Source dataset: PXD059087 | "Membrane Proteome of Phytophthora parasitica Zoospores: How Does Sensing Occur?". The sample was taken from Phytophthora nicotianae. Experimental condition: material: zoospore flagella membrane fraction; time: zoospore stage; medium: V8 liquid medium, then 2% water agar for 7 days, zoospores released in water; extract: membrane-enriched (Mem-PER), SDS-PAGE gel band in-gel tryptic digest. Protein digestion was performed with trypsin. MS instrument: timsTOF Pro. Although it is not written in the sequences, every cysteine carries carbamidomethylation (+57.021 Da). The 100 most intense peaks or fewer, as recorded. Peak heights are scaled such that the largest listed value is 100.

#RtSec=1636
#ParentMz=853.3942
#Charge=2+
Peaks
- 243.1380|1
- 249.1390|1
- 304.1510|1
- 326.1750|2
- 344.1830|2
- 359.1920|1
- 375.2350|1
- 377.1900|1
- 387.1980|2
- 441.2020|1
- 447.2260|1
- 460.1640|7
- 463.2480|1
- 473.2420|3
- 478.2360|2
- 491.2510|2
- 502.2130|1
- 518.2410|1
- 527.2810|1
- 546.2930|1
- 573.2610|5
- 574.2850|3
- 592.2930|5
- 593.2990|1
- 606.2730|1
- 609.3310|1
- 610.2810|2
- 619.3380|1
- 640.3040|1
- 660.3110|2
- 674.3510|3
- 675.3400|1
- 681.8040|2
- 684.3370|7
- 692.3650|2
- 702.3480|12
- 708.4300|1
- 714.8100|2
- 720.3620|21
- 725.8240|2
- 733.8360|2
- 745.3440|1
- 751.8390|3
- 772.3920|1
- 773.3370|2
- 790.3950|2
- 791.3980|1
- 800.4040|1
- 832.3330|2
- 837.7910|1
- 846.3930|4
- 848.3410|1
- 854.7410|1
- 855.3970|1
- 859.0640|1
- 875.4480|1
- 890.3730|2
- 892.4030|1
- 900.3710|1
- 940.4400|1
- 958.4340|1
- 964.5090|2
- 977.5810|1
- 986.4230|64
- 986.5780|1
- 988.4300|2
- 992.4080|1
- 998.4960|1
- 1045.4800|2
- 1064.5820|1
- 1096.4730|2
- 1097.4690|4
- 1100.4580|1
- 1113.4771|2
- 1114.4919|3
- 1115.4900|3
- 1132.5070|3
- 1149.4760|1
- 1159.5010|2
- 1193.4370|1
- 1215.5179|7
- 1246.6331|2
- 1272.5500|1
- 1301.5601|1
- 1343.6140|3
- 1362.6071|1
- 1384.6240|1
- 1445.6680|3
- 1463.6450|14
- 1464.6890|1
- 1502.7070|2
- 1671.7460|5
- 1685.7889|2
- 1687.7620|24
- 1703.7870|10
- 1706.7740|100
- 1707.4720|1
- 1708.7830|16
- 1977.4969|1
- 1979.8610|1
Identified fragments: 986.4230 y9, 720.3620 b6, 1463.6450 y13, 702.3480 b6-H2O, 1215.5179 y11, 460.1640 y4, 592.2930 b5, 1097.4690 y10-NH3, 574.2850 b5-H2O, 1115.4900 y10 isotope, 473.2420 b4-H2O, 1114.4919 y10, 681.8040 y12++, 832.3330 y7, 478.2360 internal TFTQ, 692.3650 a6, 491.2510 b4, 1246.6331 b11, 1096.4730 y10-H2O, 326.1750 b3-H2O, 344.1830 b3, 1362.6071 y12, 243.1380 b2, 593.2990 b5 isotope
Candidate peptides:
1. LETFTQPGCVISGCH	near certain, 99%
Mods: only the fixed ones; Formula: C72H112N20O24S2; Mass error: +8.1 ppm; Intensity explained: 38%; Peptide ends: one end was not made by the enzyme; Residues whose order the peaks leave open: L1-E2, P7-G8, C9-I11, S12-H15